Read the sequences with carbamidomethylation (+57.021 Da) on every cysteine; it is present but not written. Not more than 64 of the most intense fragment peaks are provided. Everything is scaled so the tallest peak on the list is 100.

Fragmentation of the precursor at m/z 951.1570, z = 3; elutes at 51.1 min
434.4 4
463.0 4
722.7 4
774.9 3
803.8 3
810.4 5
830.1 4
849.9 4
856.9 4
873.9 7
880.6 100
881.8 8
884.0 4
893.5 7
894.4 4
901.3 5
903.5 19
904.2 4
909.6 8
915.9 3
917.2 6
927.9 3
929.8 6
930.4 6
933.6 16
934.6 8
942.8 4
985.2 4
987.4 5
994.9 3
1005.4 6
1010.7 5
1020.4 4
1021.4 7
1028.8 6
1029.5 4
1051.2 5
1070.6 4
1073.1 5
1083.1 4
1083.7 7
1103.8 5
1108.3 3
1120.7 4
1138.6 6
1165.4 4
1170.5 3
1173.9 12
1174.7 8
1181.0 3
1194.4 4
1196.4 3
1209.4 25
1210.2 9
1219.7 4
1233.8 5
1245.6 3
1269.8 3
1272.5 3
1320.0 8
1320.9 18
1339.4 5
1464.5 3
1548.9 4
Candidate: VIPNLDVIRPADPEETAGAWMAAMQR [strong, 90%]
Mods: none; Chemical formula: C124H199N35O38S2; Precursor mass error: +11.7 ppm; Matched intensity: 39%; Backbone bonds with an ion: 9 of 25; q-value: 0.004; Source protein: Transketolase (Amuc_0530, B2UNZ8); Position in protein: 497-522; Species: Akkermansia muciniphila
What each peak is: 434.4 [y3]; 774.9 [y14 2+]; 830.1 [b15 2+]; 880.6 [b16 2+ or y24 3+]; 893.5 [y7]; 894.4 [y7 M+1]; 1021.4 [y9]; 1051.2 [y19 2+]; 1073.1 [b20 2+]; 1138.6 [b21 2+]; 1173.9 [b22 2+]; 1209.4 [b23 2+]

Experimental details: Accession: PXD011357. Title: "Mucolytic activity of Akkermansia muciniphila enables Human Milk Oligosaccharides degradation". Organism: Akkermansia muciniphila ATCC BAA-835. Digestion was done with trypsin. MS/MS on LTQ Orbitrap, fragmentation by CID. The fragment scans are low resolution (about ±0.5 m/z).